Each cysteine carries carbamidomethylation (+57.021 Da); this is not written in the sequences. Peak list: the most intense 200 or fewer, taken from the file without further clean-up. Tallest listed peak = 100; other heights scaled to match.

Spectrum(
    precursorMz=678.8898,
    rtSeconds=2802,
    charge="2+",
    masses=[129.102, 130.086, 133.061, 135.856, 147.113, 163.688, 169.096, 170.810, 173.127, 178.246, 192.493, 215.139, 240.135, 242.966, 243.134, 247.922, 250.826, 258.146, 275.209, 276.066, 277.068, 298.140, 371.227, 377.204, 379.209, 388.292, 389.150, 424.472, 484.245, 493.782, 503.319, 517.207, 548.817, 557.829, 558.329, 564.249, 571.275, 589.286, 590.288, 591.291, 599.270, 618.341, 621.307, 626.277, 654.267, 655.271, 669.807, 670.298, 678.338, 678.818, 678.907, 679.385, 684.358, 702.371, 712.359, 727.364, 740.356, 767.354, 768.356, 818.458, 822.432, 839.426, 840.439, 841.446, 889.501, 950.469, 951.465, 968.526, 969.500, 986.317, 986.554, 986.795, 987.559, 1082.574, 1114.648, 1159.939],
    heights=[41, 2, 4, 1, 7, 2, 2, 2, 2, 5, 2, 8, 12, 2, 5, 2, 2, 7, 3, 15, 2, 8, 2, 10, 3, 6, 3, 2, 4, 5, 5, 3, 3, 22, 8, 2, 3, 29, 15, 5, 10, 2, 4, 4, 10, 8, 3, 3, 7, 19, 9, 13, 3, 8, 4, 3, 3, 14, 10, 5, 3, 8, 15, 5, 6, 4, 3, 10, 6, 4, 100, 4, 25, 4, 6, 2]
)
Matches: {"LEKPASLDDIKK": "99%"}
Mods: none
Elemental formula: C60H105N15O20
Intensity explained: 48%
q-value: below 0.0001
Precursor neutral mass: 1355.765 Da
Residues whose order the peaks leave open: L1-E2, S6-L7
Identified fragments: y9 (986.554), y1-H2O (129.102), y9 13C (987.559), y10(2+) (557.829), EK-H2O internal (240.135), PASLDD internal (599.270), y10(2+) 13C (558.329), a2 (215.139), EK internal (258.146), y1 (147.113), y10 (1114.648), y3 (388.292), y8 (889.501), y4 (503.319), y7 (818.458), y9(2+) (493.782), b2 (243.134), b10 (1082.574), y10-H2O(2+) (548.817), y2 (275.209), b3 (371.227), y5 (618.341), PA internal (169.096), y1-NH3 (130.086)
Probably mixed in: DCIQHIPDTEK, 2+, precursor 678.32. Ions: b2 (276.066), y3 (377.204), b3 (389.150), b4 (517.207), y5 (589.286), b5 (654.267), y6 (702.371), b6 (767.354), y7 (839.426)

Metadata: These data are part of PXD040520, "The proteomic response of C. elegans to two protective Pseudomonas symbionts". Derived from Caenorhabditis elegans. Sample conditions: material: whole body; genotype: wild type; treatment: Escherichia coli OP50 (control); time: 12 h post L4 (young adult); medium: peptone-free medium plates. Proteins were proteolysed with trypsin. Instrument: Orbitrap Fusion Lumos, HCD.